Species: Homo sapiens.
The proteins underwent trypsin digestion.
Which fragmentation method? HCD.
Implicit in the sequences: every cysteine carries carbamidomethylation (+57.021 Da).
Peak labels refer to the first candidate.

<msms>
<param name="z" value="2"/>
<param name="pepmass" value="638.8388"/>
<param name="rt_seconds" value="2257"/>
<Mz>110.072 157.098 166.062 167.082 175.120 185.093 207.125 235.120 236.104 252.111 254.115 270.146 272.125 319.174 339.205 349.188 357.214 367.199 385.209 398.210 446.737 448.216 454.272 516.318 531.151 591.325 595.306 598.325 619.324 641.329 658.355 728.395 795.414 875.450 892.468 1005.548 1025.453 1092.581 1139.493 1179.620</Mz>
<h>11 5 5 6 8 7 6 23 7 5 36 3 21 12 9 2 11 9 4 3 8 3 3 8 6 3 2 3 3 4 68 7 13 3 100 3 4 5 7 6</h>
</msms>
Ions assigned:
y1	175.120
y3	319.174
y4	448.216
y6	658.355
y7	795.414
y7++	398.210
y8	892.468
y8++	446.737
y9	1005.548
y10	1092.581
y11	1179.620
b2	185.093
b3	272.125
b4	385.209
b6	619.324
y6-NH3	641.329
b2-H2O	167.082
b3-H2O	254.115
b4-H2O	367.199
a2	157.098
a4	357.214
a6	591.325
int. PH-CO	207.125
int. PH	235.120
imm. H	110.072
Interpretation: PSSLPHPLEGSR (confidence 0.99)
PTMs: none | Monoisotopic mass: 1275.6571 Da | Bond coverage: 9 of 11 | Protein: Opioid growth factor receptor (OGFR, Q9NZT2) | Position in protein: 297-308 | Taxon: Homo sapiens | Observed mass: 1275.663 Da | Order not fixed by the main ion series: P7-L8, G10-S11